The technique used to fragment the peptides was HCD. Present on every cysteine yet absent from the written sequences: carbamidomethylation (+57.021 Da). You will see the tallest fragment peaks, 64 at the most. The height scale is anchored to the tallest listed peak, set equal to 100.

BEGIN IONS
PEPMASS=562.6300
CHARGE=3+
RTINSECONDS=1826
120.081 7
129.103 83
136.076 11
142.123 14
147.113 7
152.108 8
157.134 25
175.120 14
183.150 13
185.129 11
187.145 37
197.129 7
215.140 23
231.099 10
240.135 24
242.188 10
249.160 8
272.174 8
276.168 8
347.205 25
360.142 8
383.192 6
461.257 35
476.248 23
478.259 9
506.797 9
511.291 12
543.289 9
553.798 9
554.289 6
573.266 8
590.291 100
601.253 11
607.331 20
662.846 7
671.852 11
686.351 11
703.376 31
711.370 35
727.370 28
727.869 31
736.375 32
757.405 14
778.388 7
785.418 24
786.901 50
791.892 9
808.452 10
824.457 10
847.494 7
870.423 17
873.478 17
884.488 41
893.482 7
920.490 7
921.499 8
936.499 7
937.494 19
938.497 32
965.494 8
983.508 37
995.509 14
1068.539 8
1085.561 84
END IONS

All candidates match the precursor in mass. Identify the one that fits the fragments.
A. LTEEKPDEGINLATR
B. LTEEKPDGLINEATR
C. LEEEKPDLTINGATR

Selected: B, LTEEKPDGLINEATR. b and y ions with a match: 11 for A, 16 for B and 4 for C.

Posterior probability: 99%
Peak annotations: 175.120 y1, 187.145 a2, 197.129 b2-H2O, 215.140 b2, 231.099 TE internal, 276.168 y2, 347.205 y3, 360.142 TEE internal, 383.192 PDGL internal, 476.248 y4, 543.289 y10++, 573.266 y5-NH3, 590.291 y5, 607.331 y11++, 662.846 y12-H2O++, 671.852 y12++, 686.351 y6-NH3, 703.376 y6, 727.370 y13-H2O++, 727.869 y13-NH3++, 736.375 y13++, 778.388 y14-NH3++, 786.901 y14++, 870.423 b8, 873.478 y8, 965.494 b9-H2O, 983.508 b9, 1068.539 y10-NH3, 1085.561 y10